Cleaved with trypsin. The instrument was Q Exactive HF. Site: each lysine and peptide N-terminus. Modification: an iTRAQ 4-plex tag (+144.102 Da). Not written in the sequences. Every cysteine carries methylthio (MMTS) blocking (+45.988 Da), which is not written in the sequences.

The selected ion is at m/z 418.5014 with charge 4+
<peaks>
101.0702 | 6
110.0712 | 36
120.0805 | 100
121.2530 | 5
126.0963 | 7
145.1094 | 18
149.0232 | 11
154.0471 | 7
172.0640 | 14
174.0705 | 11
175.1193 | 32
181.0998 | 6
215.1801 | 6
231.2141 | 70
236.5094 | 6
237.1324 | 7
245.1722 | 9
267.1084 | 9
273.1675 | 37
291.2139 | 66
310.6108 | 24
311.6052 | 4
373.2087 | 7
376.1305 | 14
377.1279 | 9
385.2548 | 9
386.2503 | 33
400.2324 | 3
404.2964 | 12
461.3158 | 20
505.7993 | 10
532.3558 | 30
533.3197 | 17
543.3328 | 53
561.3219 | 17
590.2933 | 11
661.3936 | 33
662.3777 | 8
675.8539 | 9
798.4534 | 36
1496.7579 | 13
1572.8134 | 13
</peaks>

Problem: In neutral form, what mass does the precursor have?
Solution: 1669.976 Da, found by subtracting 1.00728 from the m/z and multiplying the difference by 4.

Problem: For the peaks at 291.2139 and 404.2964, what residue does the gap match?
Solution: It works out to 113.0825, which fits leucine or isoleucine (L/I) (residue mass 113.0841).

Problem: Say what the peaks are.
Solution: 291.2139: y1, 404.2964: y2, 461.3158: y3, 532.3558: y4, 661.3936: y5, 798.4534: y6, 273.1675: b1, 386.2503: b2, 533.3197: b3, 505.7993: b7²⁺, 561.3219: b8-H2O²⁺, 245.1722: a1, 237.1324: int. VH, 267.1084: int. HE, 101.0702: imm(Q), 110.0712: imm(H), 120.0805: imm(F), 145.1094: cleaved tag

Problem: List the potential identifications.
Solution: QLFQLVHEAGLK, 99%

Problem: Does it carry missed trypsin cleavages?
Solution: No missed sites.

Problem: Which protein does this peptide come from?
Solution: Beta-amylase (TRITD_5Av1G257530, A0A9R1AFB2, Triticum turgidum), residues 73 to 84; the same sequence is also encoded elsewhere (other genes: 1).